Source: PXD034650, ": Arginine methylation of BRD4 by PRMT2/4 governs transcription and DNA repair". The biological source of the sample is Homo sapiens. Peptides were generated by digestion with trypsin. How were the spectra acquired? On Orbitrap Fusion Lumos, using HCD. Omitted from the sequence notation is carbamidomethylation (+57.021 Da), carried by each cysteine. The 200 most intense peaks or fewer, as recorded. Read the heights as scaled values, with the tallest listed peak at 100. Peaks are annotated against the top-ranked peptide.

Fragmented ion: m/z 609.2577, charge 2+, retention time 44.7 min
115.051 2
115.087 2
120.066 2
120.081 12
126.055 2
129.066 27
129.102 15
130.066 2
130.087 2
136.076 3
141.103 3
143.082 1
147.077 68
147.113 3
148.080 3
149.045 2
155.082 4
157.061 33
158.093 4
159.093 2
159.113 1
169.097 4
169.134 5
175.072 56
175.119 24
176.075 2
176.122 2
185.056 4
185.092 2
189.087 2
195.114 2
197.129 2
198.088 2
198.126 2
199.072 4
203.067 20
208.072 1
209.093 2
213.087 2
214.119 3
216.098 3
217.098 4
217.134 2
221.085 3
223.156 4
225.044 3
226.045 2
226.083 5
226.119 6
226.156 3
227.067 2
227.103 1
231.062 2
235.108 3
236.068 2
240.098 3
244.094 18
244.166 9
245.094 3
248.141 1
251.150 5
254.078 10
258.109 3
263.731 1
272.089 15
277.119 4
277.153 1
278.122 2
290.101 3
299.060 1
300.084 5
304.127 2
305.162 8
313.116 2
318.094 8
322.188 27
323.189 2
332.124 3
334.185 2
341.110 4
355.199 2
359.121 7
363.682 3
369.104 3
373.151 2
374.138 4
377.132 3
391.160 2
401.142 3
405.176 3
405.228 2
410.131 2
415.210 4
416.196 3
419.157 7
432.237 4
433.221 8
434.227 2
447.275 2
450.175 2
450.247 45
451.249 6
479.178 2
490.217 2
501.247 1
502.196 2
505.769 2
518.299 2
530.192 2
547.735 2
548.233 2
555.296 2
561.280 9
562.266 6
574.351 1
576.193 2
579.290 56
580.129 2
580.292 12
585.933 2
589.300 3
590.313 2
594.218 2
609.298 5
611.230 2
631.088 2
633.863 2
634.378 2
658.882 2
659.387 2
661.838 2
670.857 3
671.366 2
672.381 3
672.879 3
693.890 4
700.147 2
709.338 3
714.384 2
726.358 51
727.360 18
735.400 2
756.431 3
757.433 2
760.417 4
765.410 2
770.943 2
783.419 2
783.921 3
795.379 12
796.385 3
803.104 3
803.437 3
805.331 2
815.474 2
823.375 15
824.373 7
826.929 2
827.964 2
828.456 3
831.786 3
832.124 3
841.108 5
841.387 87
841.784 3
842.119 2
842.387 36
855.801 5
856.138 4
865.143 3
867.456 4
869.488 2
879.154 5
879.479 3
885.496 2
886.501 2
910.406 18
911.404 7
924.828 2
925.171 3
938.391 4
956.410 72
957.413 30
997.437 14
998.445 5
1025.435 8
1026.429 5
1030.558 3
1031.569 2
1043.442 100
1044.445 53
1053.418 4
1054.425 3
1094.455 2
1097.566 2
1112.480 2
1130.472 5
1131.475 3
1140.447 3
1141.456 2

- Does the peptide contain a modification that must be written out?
  Yes - formylation on S5.

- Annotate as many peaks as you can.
  175.119 → y1 +R
322.188 → y2 +F
450.247 → y3 +Q
579.290 → y4 +E
726.358 → y5 +F
363.682 → y5++
841.387 → y6 +S[+27.9949]
956.410 → y7 +D
1043.442 → y8 +S
1130.472 → y9 +S
175.072 → b2 +SS
377.132 → b4 +SD
158.093 → y1-NH3
305.162 → y2-NH3
432.237 → y3-H2O
433.221 → y3-NH3
561.280 → y4-H2O
562.266 → y4-NH3
709.338 → y5-NH3
823.375 → y6-H2O
1025.435 → y8-H2O
157.061 → b2-H2O
244.094 → b3-H2O
359.121 → b4-H2O
147.077 → a2
185.056 → internal SD-H2O
203.067 → internal SD
231.062 → internal DS[+27.9949]
240.098 → internal EQ-H2O
258.109 → internal EQ
272.089 → internal SSD-H2O
277.119 → internal FE
290.101 → internal SSD
300.084 → internal SDS[+27.9949]-H2O
318.094 → internal SDS[+27.9949]
405.176 → internal FEQ
120.081 → Imm-F
148.080 → a2 isotope
176.075 → b2 isotope
176.122 → y1 isotope
245.094 → b3-H2O isotope
323.189 → y2 isotope
434.227 → y3-NH3 isotope
451.249 → y3 isotope
580.292 → y4 isotope
727.360 → y5 isotope
824.373 → y6-H2O isotope
842.387 → y6 isotope
957.413 → y7 isotope
1044.445 → y8 isotope
1131.475 → y9 isotope

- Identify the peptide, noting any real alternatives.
  SSSDS[+27.9949]FEQFR
ID confidence: 0.90
Other possibilities: none close

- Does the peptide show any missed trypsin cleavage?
  Missed cleavages: none.

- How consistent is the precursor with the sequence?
  That is an error of +1.0 ppm, since the calculated m/z is 609.2571.

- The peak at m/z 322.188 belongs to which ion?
  m/z: 322.188 | Ion: y2 | Description: the last 2 residues (FR), charge 1+

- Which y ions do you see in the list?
  y1, y2, y3, y4, y5, y6, y7, y8 and y9.